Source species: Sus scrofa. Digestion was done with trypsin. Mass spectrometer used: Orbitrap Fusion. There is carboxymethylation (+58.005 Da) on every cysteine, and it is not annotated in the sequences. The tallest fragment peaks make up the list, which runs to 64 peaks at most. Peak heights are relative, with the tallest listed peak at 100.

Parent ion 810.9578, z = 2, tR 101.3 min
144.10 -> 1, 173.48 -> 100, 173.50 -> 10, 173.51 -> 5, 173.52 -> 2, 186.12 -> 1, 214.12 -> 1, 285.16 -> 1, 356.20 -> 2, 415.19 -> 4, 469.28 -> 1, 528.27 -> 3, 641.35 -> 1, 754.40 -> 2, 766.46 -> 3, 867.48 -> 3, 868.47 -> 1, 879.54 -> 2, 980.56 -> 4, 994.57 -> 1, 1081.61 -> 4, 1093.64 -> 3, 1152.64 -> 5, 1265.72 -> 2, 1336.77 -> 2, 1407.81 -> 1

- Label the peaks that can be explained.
  766.46 is y7; 879.54 is y8; 994.57 is y9; 1081.61 is y10; 1152.64 is y11; 1265.72 is y12; 1336.77 is y13; 1407.81 is y14; 214.12 is b2; 285.16 is b3; 356.20 is b4; 469.28 is b5; 186.12 is a2

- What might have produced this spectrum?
  NVAALASDLPNLGPLR
Reliability: high